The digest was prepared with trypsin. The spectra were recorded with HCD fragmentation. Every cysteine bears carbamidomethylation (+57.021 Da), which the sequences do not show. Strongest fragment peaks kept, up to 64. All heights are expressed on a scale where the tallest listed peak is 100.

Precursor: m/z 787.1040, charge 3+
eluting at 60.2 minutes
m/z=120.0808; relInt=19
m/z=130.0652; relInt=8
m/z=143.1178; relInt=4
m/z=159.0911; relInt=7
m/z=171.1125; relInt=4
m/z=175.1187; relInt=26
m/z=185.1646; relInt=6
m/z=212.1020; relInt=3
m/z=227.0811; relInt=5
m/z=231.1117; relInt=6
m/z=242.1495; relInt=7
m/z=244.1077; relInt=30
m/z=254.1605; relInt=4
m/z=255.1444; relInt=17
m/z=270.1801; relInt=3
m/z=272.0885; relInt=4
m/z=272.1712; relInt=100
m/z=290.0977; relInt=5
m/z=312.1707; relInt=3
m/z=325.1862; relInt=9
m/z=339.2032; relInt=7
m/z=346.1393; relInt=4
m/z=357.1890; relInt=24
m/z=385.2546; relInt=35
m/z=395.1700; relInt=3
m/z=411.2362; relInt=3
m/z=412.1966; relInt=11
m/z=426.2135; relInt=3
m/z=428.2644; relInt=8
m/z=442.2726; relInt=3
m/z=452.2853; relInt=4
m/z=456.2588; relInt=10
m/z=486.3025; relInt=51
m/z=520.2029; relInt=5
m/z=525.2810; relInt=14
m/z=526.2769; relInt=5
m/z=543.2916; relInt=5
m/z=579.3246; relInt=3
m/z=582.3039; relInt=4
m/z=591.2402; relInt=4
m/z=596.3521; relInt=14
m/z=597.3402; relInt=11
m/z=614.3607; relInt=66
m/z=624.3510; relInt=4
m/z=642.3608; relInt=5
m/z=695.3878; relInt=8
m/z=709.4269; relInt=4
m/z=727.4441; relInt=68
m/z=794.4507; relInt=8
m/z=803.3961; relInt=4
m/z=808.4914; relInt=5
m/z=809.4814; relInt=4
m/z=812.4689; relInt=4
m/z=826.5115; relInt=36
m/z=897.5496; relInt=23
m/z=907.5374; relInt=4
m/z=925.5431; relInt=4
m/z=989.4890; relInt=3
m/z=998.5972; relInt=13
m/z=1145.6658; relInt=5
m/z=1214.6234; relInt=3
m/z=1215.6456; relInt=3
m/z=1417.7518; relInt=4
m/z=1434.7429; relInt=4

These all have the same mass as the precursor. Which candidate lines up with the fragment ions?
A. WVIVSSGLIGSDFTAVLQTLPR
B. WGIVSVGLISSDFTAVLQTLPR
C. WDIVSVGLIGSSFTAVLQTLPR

(B)

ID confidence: confident, 99%
Explained peaks:
| m/z | ion |
|---|---|
| 272.17 | y2 |
| 727.44 | y6 |
| 614.36 | y5 |
| 486.30 | y4 |
| 826.51 | y7 |
| 385.25 | y3 |
| 244.11 | b2 |
| 175.12 | y1 |
| 357.19 | b3 |
| 897.55 | y8 |
| 120.08 | immonium F |
| 255.14 | y2-NH3 |
| 525.28 | b5-H2O |
| 596.35 | y5-H2O |
| 998.60 | y9 |
| 597.34 | y5-NH3 |
| 456.26 | b4 |
| 794.45 | b8-H2O |
| 428.26 | a4 |
| 159.09 | immonium W |
| 242.15 | int(LQ) |
| 1145.67 | y10 |
| 543.29 | b5 |
| 290.10 | int(SSD) |
| 642.36 | b6 |
| 709.43 | y6-H2O |
| 624.35 | b6-H2O |
| 812.47 | b8 |
| 272.09 | int(SSD-H2O) |
| 143.12 | int(GI-CO) |
| 171.11 | int(GI) |
| 925.54 | b9 |
| 1434.74 | y13 |
| 907.54 | b9-H2O |
| 254.16 | y2-H2O |
| 809.48 | y7-NH3 |
| 270.18 | int(GIV) |